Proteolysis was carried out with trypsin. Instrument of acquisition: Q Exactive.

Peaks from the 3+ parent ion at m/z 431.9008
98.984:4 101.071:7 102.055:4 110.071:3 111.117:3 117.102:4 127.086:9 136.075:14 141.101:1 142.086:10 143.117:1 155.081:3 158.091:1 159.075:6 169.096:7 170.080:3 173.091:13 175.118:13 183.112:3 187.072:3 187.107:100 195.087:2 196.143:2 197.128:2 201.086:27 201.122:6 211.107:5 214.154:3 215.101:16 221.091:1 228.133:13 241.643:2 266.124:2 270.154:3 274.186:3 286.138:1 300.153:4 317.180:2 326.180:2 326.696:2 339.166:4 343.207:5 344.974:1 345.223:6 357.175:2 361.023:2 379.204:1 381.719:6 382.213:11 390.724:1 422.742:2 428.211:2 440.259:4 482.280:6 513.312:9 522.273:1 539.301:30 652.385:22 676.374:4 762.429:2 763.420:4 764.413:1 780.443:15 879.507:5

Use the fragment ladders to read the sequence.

For the precursor at m/z 431.9008 in charge state 3+, the neutral mass is 1292.681 Da.

y ladder, read from the C-terminal end, beginning with water plus a proton (19.018):
y1 175.118: +156.100 = R
y2 274.186: +99.068 = V
y3 345.223: +71.037 = A
y4 482.280: +137.057 = H
y5 539.301: +57.021 = G
y6 652.385: +113.084 = L/I
y7 780.443: +128.058 = Q
y8 879.507: +99.064 = V
Mass difference, last y ion to MH+: 414.18 = unidentified residues

b ladder as read from the N-terminus, with a proton (1.007) as the base:
b2 215.101: +214.094 = possibly D + V (order not shown)
b3 286.138: +71.037 = A

Joining the ladders at b 286.138 and y 879.507: 129.05 = E

Putting the steps together: (214.094 Da)AEVQLGHAVR. This is not a full sequence. I and L are not distinguished.

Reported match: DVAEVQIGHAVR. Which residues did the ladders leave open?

DV weighs 214.095, for the gap of 214.094.
Calculated mass 1292.684 Da; observed 1292.681 Da.

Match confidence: near certain
Matched peaks: 175.118 = y1 | 274.186 = y2 | 345.223 = y3 | 482.280 = y4 | 241.643 = y4++ | 539.301 = y5 | 270.154 = y5++ | 652.385 = y6 | 326.696 = y6++ | 780.443 = y7 | 390.724 = y7++ | 879.507 = y8 | 440.259 = y8++ | 215.101 = b2 | 286.138 = b3 | 158.091 = y1-NH3 | 522.273 = y5-NH3 | 763.420 = y7-NH3 | 382.213 = y7-NH3++ | 187.107 = a2 | 173.091 = int AE-CO | 195.087 = int GH | 201.086 = int AE | 228.133 = int VQ | 266.124 = int GHA | 300.153 = int VAE | 339.166 = int EVQ-H2O | 357.175 = int EVQ | 379.204 = int IGHA | 428.211 = int AEVQ | 101.071 = imm. Q | 102.055 = imm. E | 110.071 = imm. H